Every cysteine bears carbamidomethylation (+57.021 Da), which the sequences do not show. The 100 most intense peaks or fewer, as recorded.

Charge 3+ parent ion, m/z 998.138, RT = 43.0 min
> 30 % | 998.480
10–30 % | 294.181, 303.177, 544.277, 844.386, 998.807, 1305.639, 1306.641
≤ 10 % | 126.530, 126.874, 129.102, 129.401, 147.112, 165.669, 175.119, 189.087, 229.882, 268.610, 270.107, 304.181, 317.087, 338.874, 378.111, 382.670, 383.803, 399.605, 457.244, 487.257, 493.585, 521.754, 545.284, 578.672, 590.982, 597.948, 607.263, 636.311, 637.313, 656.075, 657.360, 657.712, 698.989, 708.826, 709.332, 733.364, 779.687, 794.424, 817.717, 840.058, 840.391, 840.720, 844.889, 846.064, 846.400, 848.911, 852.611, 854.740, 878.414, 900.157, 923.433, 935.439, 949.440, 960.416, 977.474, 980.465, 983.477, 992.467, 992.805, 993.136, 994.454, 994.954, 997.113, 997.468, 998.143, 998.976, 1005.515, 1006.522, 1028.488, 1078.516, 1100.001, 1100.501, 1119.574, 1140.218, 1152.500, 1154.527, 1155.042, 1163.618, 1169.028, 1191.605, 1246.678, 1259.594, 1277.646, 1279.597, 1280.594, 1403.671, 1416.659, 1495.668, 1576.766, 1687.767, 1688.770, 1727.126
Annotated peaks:
ion	m/z
y1-H2O	129.102
y1	147.112
b2	189.087
int(PGD)	270.107
y2	294.181
y3	457.244
y4	544.277
y4 iso1	545.284
y5	657.360
y11 2+	708.826
y11 2+ iso1	709.332
y6	794.424
y14 2+	844.386
y14 2+ iso1	844.889
b16-NH3 2+	848.911
y16-NH3 2+	949.440
b9	977.474
precursor-NH3 3+	992.467
precursor-NH3 3+ iso1	992.805
precursor-NH3 3+ iso2	993.136
b18 2+	994.454
b18 2+ iso1	994.954
precursor 3+	998.143
y8	1005.515
y8 iso1	1006.522
b10	1078.516
b20 2+	1100.001
b20 2+ iso1	1100.501
y9	1119.574
b11	1191.605
b23-H2O 2+	1259.594
a12	1277.646
y10	1279.597
y10 iso1	1280.594
b12	1305.639
b12 iso1	1306.641
y11	1416.659
b15	1576.766
y14	1687.767
y14 iso1	1688.770
Top candidate: TSPGDRVTYTINPSSHCNPNHLSYFK (confidence 99%)
Formula: C130H194N38O42S
Theoretical neutral mass: 2991.3934 Da
Backbone bonds with an ion: 15 of 25
Organism: Homo sapiens

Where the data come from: Species: Homo sapiens. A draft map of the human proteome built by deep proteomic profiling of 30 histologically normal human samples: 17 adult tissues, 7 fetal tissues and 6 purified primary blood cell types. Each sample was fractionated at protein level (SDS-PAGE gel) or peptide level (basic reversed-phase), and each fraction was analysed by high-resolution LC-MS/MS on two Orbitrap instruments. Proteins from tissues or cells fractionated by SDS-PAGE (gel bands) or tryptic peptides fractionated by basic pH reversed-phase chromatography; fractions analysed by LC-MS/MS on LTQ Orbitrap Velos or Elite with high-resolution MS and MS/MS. The sample: clinical group: histologically normal; time: fetal; material: ovary; extract: basic reversed-phase peptide fractionation; method: basic reversed-phase fractionation, LTQ Orbitrap Elite; fraction: 21. The protein sample was treated with trypsin for digestion. The fragmentation method was HCD.